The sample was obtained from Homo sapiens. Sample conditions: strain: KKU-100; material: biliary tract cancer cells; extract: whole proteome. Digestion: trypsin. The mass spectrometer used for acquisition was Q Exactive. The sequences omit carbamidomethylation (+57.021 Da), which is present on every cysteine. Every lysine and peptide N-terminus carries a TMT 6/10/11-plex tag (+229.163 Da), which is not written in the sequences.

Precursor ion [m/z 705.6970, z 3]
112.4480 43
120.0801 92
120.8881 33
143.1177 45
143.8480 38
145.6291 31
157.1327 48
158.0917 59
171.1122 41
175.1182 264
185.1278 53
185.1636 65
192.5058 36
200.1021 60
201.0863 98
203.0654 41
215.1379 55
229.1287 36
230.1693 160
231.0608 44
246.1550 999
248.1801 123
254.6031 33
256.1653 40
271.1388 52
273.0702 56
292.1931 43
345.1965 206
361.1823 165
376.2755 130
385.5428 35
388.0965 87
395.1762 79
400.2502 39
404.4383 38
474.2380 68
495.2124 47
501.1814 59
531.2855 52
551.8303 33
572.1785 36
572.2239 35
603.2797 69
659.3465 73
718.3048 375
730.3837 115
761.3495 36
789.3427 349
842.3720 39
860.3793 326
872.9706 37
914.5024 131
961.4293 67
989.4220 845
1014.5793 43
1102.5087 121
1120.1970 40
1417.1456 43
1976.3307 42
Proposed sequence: N(deam)EEDAAELVALAQAVN(deam)AR (confidence 99%)
Molecular formula: C86[13C]4H148N23[15N]O34
Calculated monoisotopic mass: 2114.0694 Da
Precursor mass error: -0.1 ppm
Explained intensity: 76%
Backbone bonds with an ion: 15 of 17
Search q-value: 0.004
Protein: Ubiquitin-like modifier-activating enzyme 1 (UBA1, P22314)
Precursor neutral mass: 2114.069 Da
Order not shown by the fragments: A10-L11, A14-V15
Assigned peaks: 143.1177 internal-VA-28, 157.1327 internal-AL-28, 158.0917 y(1)-17, 171.1122 internal-VA, 175.1182 y(1), 185.1278 internal-AL, 200.1021 internal-AQ, 201.0863 internal-AE, 229.1287 y(2)-17, 230.1693 whole tag, 246.1550 y(2), 256.1653 internal-ALA, 271.1388 internal-AQA, 345.1965 b(1), 361.1823 y(3), 474.2380 b(2), 531.2855 y(5), 603.2797 b(3), 659.3465 y(6), 718.3048 b(4), 730.3837 y(7), 761.3495 a(5), 789.3427 b(5), 842.3720 b(6)-18, 860.3793 b(6), 914.5024 y(9), 961.4293 a(7), 989.4220 b(7), 1102.5087 b(8)